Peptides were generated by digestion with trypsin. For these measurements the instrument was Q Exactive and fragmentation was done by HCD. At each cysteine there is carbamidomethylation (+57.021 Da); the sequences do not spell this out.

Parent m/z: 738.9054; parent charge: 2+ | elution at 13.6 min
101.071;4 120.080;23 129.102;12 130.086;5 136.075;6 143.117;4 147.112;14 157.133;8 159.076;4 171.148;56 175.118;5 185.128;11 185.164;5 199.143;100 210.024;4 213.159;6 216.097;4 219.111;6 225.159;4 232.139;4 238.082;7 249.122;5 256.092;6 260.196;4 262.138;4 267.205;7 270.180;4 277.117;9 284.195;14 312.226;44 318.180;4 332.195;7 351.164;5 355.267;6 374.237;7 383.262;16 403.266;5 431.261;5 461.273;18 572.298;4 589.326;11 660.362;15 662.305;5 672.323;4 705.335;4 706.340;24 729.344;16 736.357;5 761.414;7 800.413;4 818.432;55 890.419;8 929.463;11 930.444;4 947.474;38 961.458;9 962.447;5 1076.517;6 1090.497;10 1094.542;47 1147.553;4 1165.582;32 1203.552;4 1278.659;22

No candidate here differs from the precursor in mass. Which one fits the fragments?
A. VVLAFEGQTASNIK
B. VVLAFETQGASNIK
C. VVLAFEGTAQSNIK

Candidate C.

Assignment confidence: 0.99
Fragment matches: Q immonium 101.071 | F immonium 120.080 | y1-H2O 129.102 | y1-NH3 130.086 | y1 147.112 | int. LA-CO 157.133 | int. GT 159.076 | a2 171.148 | int. LA 185.128 | int. VL-CO 185.164 | b2 199.143 | int. VL 213.159 | int. QS 216.097 | int. AF 219.111 | int. FE-CO 249.122 | y2 260.196 | int. FE 277.117 | int. VLA 284.195 | b3 312.226 | int. LAF 332.195 | a4 355.267 | y3 374.237 | b4 383.262 | int. VLAF 431.261 | y4 461.273 | y5-NH3 572.298 | y5 589.326 | y6 660.362 | y7 761.414 | y8-H2O 800.413 | y8 818.432 | y9-H2O 929.463 | y9-NH3 930.444 | y9 947.474 | y10-H2O 1076.517 | y10 1094.542 | y11 1165.582 | y12 1278.659